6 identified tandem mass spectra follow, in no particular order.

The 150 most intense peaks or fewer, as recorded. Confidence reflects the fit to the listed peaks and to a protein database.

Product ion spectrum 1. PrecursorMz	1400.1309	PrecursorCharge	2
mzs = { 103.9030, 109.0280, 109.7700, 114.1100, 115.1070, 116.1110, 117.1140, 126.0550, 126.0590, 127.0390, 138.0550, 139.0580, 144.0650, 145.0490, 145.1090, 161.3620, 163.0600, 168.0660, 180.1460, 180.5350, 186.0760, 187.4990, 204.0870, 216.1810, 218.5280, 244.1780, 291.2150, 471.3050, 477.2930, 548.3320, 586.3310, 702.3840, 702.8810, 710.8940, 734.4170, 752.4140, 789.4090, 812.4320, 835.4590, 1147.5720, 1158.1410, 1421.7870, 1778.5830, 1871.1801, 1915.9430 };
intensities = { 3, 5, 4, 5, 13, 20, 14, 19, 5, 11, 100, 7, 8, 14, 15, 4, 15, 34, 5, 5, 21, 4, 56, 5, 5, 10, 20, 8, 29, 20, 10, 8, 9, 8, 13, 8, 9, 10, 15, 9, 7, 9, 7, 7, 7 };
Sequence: [iTRAQ4plex]-VIN[Glycan:HexNAc2Hex6]DTWAWK[iTRAQ4plex] - 0.90
Assignments: 138.0550 HexNAc fragment oxonium | 204.0870 HexNAc oxonium | 168.0660 HexNAc-2H2O oxonium | 477.2930 y2 | 186.0760 HexNAc-H2O oxonium | 548.3320 y3 | 116.1110 reporter | 291.2150 y1 | 835.4590 y5 | 145.1090 intact tag | 117.1140 reporter | 115.1070 reporter | 734.4170 y4 | 586.3310 b4 | 812.4320 Y1++ | 244.1780 b1 | 144.0650 HexNAc fragment oxonium | 471.3050 b3 | 710.8940 Y0++ | 139.0580 HexNAc fragment oxonium M+1 | 216.1810 a1 | 114.1100 reporter

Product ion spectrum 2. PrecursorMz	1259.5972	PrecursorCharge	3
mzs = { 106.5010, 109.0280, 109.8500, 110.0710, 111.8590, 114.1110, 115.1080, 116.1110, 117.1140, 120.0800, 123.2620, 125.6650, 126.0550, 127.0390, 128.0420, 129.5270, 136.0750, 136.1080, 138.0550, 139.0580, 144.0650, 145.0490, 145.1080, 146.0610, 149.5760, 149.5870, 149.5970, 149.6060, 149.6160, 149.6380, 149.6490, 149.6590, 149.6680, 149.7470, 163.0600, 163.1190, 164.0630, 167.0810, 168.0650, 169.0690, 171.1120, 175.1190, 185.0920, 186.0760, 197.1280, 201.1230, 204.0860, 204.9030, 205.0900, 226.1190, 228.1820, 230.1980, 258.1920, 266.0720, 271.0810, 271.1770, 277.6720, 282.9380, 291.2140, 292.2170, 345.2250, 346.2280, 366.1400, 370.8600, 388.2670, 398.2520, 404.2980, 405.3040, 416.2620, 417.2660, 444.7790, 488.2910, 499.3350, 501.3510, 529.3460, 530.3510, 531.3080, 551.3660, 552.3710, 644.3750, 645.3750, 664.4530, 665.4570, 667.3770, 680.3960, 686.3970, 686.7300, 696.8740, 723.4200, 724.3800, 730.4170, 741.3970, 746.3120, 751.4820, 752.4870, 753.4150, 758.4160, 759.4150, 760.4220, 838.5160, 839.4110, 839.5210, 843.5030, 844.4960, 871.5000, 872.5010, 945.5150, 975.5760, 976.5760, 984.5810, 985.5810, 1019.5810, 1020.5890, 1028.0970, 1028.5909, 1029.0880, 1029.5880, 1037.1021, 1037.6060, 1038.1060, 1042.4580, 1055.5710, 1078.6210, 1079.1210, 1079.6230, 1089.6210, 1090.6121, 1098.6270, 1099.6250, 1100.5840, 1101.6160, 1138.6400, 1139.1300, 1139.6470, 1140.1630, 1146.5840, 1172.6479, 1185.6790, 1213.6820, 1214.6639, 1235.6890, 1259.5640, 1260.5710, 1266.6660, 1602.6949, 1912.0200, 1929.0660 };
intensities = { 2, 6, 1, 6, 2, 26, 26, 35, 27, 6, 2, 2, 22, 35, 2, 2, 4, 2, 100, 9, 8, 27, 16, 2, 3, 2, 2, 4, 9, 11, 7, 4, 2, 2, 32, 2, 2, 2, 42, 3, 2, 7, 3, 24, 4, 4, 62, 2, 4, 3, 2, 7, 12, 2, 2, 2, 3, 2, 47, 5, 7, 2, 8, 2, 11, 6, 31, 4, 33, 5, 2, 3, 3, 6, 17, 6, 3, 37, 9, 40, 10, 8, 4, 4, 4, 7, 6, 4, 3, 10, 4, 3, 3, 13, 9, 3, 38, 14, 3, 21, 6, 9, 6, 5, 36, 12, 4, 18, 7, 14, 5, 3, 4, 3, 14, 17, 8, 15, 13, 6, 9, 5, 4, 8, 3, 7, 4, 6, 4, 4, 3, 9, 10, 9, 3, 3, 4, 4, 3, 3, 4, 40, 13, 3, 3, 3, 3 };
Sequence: [iTRAQ4plex]-LSALDNLLN[Glycan:HexNAc2Hex8]HSSIFLK[iTRAQ4plex] isolated at M+1 - 0.90
Assignments: 138.0550 HexNAc fragment oxonium | 204.0860 HexNAc oxonium | 291.2140 y1 | 168.0650 HexNAc-2H2O oxonium | 644.3750 b5 | 758.4160 b6 | 551.3660 y3 | 871.5000 b7 | 116.1110 reporter | 416.2620 b3 | 404.2980 y2 | 117.1140 reporter | 114.1110 reporter | 115.1080 reporter | 186.0760 HexNAc-H2O oxonium | 838.5160 y6 | 975.5760 y7 | 529.3460 b4 | 145.1080 intact tag | 1037.1021 Y0++ | 759.4150 b6 M+1 | 984.5810 b8 | 751.4820 y5 | 1037.6060 Y0++ M+1 | 872.5010 b7 M+1 | 258.1920 b1 | 388.2670 a3 | 645.3750 b5 M+1 | 1138.6400 Y1++ | 839.5210 y6 M+1 | 552.3710 y3 M+1 | 752.4870 y5 M+1 | 139.0580 HexNAc fragment oxonium M+1 | 664.4530 y4 | 144.0650 HexNAc fragment oxonium | 366.1400 HexHexNAc oxonium | 1089.6210 y8 | 976.5760 y7 M+1 | 345.2250 b2 | 230.1980 a1 | 501.3510 a4 | 843.5030 a7 | 1038.1060 Y0++ M+2 | 398.2520 b3-H2O | 530.3510 b4 M+1 | 1098.6270 b9 | 110.0710 imm H | 120.0800 imm F | 985.5810 b8 M+1 | 292.2170 y1 M+1 | 417.2660 b3 M+1 | 201.1230 internal SI | 405.3040 y2 M+1 | 1235.6890 b10 | 1099.6250 b9 M+1 | 1185.6790 y9-NH3 | 665.4570 y4 M+1 | 205.0900 HexNAc oxonium M+1 | 730.4170 a6 | 760.4220 b6 M+2 | 741.3970 b6-NH3 | 488.2910 y7++ | 169.0690 HexNAc-2H2O oxonium M+1 | 753.4150 b13-NH3++ | 346.2280 b2 M+1

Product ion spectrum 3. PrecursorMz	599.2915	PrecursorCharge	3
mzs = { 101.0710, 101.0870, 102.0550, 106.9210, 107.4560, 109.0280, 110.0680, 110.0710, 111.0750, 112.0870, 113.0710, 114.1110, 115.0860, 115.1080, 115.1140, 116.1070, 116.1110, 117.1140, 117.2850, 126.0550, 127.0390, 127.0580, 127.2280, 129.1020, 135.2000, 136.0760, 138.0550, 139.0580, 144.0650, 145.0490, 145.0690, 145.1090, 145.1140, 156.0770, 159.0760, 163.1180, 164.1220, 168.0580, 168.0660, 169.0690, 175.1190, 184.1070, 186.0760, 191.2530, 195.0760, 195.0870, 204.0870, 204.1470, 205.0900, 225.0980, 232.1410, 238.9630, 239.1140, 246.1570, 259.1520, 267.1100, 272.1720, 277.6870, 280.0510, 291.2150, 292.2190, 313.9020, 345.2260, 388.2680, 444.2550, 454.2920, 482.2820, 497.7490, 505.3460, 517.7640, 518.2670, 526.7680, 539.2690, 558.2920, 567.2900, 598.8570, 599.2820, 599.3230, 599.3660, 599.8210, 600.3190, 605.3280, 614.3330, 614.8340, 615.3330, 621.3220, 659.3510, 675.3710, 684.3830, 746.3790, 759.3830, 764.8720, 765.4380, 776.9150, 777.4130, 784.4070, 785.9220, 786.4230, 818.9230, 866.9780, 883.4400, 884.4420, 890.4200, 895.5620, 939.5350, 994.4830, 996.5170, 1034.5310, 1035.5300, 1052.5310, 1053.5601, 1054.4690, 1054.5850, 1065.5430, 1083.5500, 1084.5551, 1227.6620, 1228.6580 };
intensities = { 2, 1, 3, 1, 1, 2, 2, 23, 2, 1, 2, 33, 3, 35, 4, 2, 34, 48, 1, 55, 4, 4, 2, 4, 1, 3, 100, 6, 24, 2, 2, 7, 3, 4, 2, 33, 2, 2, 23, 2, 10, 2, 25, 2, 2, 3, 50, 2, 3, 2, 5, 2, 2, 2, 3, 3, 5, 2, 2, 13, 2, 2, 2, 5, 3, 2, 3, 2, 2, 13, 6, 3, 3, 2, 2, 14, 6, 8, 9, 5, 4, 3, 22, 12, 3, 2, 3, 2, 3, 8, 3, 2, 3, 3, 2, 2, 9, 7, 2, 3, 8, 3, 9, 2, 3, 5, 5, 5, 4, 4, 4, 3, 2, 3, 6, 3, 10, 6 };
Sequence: [iTRAQ4plex]-SLHSTNPTAR plus O-linked sugar of composition HexNAc2Hex1 (+568.212 Da), site not determined - 0.90
Assignments: 138.0550 HexNAc fragment oxonium | 204.0870 HexNAc oxonium | 117.1140 reporter | 115.1080 reporter | 116.1110 reporter | 114.1110 reporter | 186.0760 HexNAc-H2O oxonium | 144.0650 HexNAc fragment oxonium | 168.0660 HexNAc-2H2O oxonium | 110.0710 imm H | 614.3330 Y0++ | 614.8340 Y0++ M+1 | 175.1190 y1 | 1227.6620 Y0 | 746.3790 y7 | 883.4400 y8 | 145.1090 intact tag | 139.0580 HexNAc fragment oxonium M+1 | 1228.6580 Y0 M+1 | 232.1410 b1 | 996.5170 y9 | 1053.5601 b9 | 115.1140 reporter | 205.0900 HexNAc oxonium M+1 | 482.2820 b3 | 884.4420 y8 M+1 | 615.3330 Y0++ M+2 | 444.2550 y4 | 659.3510 y6 | 116.1070 reporter | 204.1470 a1 | 225.0980 internal HS | 784.4070 b6 | 145.0690 HexNAc fragment oxonium M+1 | 454.2920 a3 | 345.2260 b2 | 111.0750 imm H M+1 | 169.0690 HexNAc-2H2O oxonium M+1 | 558.2920 y5 | 246.1570 y2 | 112.0870 imm R-NH3

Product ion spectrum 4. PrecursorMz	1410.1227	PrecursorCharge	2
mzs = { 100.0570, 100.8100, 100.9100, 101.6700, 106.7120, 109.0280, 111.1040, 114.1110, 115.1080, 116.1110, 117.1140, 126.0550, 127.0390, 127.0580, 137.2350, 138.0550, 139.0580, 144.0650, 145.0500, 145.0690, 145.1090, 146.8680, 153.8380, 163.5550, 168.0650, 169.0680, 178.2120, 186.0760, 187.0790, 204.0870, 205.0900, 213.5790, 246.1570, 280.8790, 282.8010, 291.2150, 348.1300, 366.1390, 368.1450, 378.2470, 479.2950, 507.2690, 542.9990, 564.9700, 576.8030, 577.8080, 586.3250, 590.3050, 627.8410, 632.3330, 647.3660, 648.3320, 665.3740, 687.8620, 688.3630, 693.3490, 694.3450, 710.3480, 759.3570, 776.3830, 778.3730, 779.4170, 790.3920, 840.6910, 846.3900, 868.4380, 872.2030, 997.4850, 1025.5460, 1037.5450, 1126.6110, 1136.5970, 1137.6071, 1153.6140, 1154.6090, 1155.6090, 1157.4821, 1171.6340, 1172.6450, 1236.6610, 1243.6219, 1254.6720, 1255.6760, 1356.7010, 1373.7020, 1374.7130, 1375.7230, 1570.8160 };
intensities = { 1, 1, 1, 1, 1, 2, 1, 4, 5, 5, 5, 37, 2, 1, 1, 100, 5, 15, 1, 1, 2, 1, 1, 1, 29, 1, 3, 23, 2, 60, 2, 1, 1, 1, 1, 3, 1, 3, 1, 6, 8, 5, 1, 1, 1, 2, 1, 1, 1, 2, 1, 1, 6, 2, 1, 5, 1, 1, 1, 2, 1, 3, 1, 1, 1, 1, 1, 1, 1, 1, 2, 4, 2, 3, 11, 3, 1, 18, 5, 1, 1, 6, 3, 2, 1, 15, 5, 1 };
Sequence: [iTRAQ4plex]-TFNWTSK[iTRAQ4plex] with an N-glycan of about 1648 Da, composition not settled - 0.90
Assignments: 138.0550 HexNAc fragment oxonium | 204.0870 HexNAc oxonium | 168.0650 HexNAc-2H2O oxonium | 186.0760 HexNAc-H2O oxonium | 1171.6340 Y0 | 144.0650 HexNAc fragment oxonium | 1374.7130 Y1 | 479.2950 y3 | 378.2470 y2 | 665.3740 y4 | 1375.7230 Y1 M+1 | 693.3490 b4 | 116.1110 reporter | 1172.6450 Y0 M+1 | 507.2690 b3 | 117.1140 reporter | 115.1080 reporter | 139.0580 HexNAc fragment oxonium M+1 | 114.1110 reporter | 291.2150 y1 | 366.1390 HexHexNAc oxonium | 779.4170 y5 | 205.0900 HexNAc oxonium M+1 | 687.8620 Y1++ | 776.3830 b5-H2O | 187.0790 HexNAc-H2O oxonium M+1 | 145.1090 intact tag | 169.0680 HexNAc-2H2O oxonium M+1 | 647.3660 y4-H2O | 688.3630 Y1++ M+1 | 586.3250 Y0++ | 246.1570 b1 | 145.0690 HexNAc fragment oxonium M+1

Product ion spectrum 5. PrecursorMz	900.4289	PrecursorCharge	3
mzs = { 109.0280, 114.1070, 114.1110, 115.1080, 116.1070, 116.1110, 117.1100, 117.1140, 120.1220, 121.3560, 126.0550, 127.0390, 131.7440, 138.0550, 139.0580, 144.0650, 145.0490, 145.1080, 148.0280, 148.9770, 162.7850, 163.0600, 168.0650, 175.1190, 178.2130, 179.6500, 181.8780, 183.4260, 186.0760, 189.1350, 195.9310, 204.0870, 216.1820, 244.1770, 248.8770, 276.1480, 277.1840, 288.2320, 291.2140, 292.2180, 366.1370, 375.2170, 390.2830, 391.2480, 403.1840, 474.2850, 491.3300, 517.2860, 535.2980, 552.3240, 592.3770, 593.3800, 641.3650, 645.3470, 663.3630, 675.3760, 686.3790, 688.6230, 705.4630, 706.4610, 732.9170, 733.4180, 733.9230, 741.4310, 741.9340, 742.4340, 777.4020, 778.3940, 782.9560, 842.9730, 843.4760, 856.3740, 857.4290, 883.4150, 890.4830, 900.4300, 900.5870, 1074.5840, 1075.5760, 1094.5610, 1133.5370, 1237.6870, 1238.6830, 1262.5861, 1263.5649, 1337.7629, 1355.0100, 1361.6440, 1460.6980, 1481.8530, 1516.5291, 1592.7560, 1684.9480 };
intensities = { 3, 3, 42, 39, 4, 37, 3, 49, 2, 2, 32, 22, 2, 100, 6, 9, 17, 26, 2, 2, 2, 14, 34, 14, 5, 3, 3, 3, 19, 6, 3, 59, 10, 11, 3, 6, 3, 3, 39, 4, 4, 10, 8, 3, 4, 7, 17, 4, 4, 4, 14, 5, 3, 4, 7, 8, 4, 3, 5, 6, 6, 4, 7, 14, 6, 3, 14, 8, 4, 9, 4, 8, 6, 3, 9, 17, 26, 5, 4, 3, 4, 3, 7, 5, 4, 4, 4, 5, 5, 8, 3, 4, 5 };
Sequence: [iTRAQ4plex]-VFGSQN[Glycan:HexNAc2Hex5]LTTVK[iTRAQ4plex] isolated at M+1 - 0.90
Assignments: 138.0550 HexNAc fragment oxonium | 204.0870 HexNAc oxonium | 117.1140 reporter | 114.1110 reporter | 115.1080 reporter | 291.2140 y1 | 116.1110 reporter | 168.0650 HexNAc-2H2O oxonium | 145.1080 intact tag | 186.0760 HexNAc-H2O oxonium | 491.3300 y3 | 592.3770 y4 | 777.4020 b6 | 741.4310 Y0++ | 244.1770 b1 | 216.1820 a1 | 144.0650 HexNAc fragment oxonium | 890.4830 b7 | 842.9730 Y1++ | 390.2830 y2 | 1481.8530 Y0 | 663.3630 b5 | 1238.6830 y10 | 474.2850 y7++ | 706.4610 y5 M+1 | 741.9340 Y0++ M+1 | 139.0580 HexNAc fragment oxonium M+1 | 705.4630 y5 | 593.3800 y4 M+1 | 843.4760 Y1++ M+1 | 366.1370 HexHexNAc oxonium | 645.3470 b5-H2O | 517.2860 b4-H2O | 535.2980 b4 | 292.2180 y1 M+1 | 116.1070 reporter | 114.1070 reporter | 742.4340 Y0++ M+2 | 391.2480 b2 | 117.1100 reporter

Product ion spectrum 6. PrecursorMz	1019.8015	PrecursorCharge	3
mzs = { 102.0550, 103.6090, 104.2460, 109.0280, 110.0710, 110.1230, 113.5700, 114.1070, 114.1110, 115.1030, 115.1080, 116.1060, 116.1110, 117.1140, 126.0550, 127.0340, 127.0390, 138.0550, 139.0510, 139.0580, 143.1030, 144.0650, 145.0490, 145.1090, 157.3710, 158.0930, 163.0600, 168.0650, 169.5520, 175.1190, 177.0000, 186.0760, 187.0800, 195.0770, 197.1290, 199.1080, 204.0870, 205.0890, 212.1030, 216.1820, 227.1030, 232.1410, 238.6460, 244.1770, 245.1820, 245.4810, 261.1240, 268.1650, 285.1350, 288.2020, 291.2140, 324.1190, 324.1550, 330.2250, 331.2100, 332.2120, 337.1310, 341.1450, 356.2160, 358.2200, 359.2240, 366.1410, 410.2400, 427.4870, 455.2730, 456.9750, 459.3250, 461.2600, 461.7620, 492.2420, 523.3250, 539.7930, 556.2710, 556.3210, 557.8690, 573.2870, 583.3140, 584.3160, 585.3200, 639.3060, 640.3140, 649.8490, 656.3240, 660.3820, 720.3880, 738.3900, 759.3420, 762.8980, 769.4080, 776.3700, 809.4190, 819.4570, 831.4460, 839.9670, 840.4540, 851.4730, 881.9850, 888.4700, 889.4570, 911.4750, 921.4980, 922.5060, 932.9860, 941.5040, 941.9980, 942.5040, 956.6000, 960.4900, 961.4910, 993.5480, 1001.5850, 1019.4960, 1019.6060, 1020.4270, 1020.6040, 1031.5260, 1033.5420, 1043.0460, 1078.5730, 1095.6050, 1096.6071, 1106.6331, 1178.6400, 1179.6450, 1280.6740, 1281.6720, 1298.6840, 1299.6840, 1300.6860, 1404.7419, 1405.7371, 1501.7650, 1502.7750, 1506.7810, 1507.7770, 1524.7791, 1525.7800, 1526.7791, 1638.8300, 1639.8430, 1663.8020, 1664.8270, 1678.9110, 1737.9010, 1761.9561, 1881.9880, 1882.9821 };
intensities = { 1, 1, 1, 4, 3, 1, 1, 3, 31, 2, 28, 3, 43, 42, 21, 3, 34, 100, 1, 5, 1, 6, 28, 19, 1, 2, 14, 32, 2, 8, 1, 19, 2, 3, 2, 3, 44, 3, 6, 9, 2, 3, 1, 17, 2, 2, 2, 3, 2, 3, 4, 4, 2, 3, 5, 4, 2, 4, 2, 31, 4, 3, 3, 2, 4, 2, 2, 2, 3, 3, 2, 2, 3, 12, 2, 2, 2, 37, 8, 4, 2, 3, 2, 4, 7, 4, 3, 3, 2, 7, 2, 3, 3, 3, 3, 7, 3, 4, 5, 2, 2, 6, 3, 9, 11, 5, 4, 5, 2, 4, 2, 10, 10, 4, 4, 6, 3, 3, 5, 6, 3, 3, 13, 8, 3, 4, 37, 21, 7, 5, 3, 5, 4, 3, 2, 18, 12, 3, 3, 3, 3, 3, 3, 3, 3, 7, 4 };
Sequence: [iTRAQ4plex]-VNPEPGLAALHFN[Glycan:HexNAc2Hex6]R - 0.90
Assignments: 138.0550 HexNAc fragment oxonium | 204.0870 HexNAc oxonium | 116.1110 reporter | 117.1140 reporter | 584.3160 b4 | 168.0650 HexNAc-2H2O oxonium | 358.2200 b2 | 114.1110 reporter | 115.1080 reporter | 145.1090 intact tag | 186.0760 HexNAc-H2O oxonium | 244.1770 b1 | 556.3210 a4 | 941.9980 Y1++ M+1 | 216.1820 a1 | 941.5040 Y1++ | 585.3200 b4 M+1 | 175.1190 y1 | 1881.9880 Y1 | 851.4730 b7 | 922.5060 b8 | 144.0650 HexNAc fragment oxonium | 212.1030 internal NP | 1095.6050 y10 | 942.5040 Y1++ M+2 | 139.0580 HexNAc fragment oxonium M+1 | 1078.5730 y10-NH3 | 738.3900 b6 | 1882.9821 Y1 M+1 | 993.5480 b9 | 341.1450 internal NPE | 455.2730 b3 | 359.2240 b2 M+1 | 410.2400 internal PGLAA | 1096.6071 y10 M+1 | 839.9670 Y0++ | 199.1080 internal PE-CO | 110.0710 imm H | 366.1410 HexHexNAc oxonium | 1678.9110 Y0 | 205.0890 HexNAc oxonium M+1 | 1106.6331 b10 | 330.2250 a2 | 1043.0460 Y2++ | 116.1060 reporter | 114.1070 reporter | 268.1650 internal PGL | 187.0800 HexNAc-H2O oxonium M+1 | 227.1030 internal PE | 285.1350 internal HF | 573.2870 y4 | 523.3250 internal PGLAAL | 158.0930 y1-NH3 | 539.7930 y10-NH3++ | 245.1820 b1 M+1 | 115.1030 reporter | 324.1550 internal PEP | 102.0550 imm E

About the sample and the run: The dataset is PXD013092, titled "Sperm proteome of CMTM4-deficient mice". The biological source of the sample is Mus musculus. Pooled sperm proteins reduced with DTT, alkylated with iodoacetamide, trypsin digested overnight, iTRAQ labelled; analysed on a Q Exactive. Proteins were digested with trypsin. Instrument of acquisition: Q Exactive.